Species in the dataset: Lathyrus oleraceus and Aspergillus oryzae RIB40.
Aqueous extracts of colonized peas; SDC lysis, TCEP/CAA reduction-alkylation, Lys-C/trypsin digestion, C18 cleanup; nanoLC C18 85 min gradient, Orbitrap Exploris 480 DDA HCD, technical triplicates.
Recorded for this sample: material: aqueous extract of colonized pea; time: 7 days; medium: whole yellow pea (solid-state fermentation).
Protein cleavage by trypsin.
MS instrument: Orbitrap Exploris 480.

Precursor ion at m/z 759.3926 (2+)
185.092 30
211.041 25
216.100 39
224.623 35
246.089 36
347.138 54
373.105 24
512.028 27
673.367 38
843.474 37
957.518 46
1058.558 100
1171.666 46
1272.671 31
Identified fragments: y10 = 1058.56 | b3 = 347.14 | y11 = 1171.67 | y9 = 957.52 | internal NT = 216.10 | y6 = 673.37 | y8 = 843.47 | b2 = 246.09 | y12 = 1272.67
Proposed peptide: MNTLTNGLAEQLGR (probable)
Elemental formula: C62H108N20O22S; Theoretical neutral mass: 1516.7668 Da; Error: +2.5 ppm; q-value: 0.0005; From protein: DNA, SC026 (AO090026000357, Q2UF42); Protein positions: 127-140; Peptide ends: one end was not made by the enzyme; Residues whose order the peaks leave open: M1-N2, G7-L8, A9-R14